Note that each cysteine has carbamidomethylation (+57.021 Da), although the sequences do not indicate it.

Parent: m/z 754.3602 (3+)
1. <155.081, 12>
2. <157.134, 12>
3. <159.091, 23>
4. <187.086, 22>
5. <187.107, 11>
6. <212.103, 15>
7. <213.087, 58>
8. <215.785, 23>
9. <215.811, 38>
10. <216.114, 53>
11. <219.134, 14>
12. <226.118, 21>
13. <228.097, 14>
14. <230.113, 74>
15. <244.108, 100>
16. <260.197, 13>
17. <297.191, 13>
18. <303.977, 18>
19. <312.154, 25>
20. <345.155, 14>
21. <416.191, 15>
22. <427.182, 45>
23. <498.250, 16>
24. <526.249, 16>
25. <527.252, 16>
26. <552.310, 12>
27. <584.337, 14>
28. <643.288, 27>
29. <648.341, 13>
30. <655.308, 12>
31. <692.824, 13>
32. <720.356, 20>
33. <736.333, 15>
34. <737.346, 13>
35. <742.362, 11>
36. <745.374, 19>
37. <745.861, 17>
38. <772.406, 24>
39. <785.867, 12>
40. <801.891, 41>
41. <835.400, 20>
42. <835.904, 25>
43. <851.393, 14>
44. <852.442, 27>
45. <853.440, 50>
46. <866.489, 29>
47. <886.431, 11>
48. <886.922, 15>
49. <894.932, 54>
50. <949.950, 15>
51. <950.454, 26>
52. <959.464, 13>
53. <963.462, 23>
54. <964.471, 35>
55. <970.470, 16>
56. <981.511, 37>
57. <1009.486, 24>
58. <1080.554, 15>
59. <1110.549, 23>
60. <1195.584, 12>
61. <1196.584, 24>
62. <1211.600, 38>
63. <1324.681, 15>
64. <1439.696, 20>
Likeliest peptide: GWTQWYDLTEDGTRPHVVT [0.99]
Modified residues: none
Formula: C102H145N27O32
Mass error: +1.7 ppm
Intensity explained: 40%
Backbone bonds with an ion: 12 of 18
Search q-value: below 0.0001
Observed mass: 2260.059 Da
Residues the ladder does not order: G1-W2, G12-R14, P15-V17, V18-T19
Assigned peaks: [(159.09, "imm W"), (216.11, "a2"), (219.13, "y2"), (244.11, "b2"), (345.16, "b3"), (416.19, "internal WTQ"), (552.31, "y5"), (720.36, "y13^2"), (801.89, "y14^2"), (866.49, "y8"), (894.93, "y15^2"), (949.95, "y16-H2O^2"), (950.45, "y16-NH3^2"), (964.47, "y9-NH3"), (981.51, "y9"), (1009.49, "y17^2"), (1110.55, "y10"), (1211.60, "y11"), (1324.68, "y12"), (1439.70, "y13")]

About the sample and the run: The sample was taken from Bos taurus. The sample: material: testes parenchyma. Cleaved with trypsin. MS2 spectra: HCD, acquired on Q Exactive.